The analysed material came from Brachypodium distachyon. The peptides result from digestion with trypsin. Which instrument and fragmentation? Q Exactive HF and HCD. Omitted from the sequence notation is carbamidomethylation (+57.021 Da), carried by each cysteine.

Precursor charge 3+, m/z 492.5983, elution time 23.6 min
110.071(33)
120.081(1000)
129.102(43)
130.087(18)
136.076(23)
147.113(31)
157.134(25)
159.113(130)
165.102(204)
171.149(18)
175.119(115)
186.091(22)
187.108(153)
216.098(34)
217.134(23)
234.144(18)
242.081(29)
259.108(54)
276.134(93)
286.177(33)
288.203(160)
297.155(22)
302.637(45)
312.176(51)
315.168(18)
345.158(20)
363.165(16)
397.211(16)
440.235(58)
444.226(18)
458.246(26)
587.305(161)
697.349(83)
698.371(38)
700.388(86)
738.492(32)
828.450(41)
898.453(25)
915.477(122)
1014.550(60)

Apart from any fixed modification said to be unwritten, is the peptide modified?
None.

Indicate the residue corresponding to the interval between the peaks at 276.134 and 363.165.
The interval measures 87.031 and matches serine (S), residue mass 87.032.

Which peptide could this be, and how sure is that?
FQSVVSQLFQHR (confidence 0.99)

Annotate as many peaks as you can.
175.12 (y1), 312.18 (y2), 440.24 (y3), 587.31 (y4), 700.39 (y5), 828.45 (y6), 915.48 (y7), 458.25 (y7++), 1014.55 (y8), 276.13 (b2), 363.17 (b3), 898.45 (y7-NH3), 259.11 (b2-NH3), 345.16 (b3-H2O), 444.23 (b4-H2O), 159.11 (int. SV-CO), 187.11 (int. SV), 216.10 (int. QS), 286.18 (int. SVV), 297.16 (int. QSV-H2O), 315.17 (int. QSV), 110.07 (imm(H)), 120.08 (imm(F))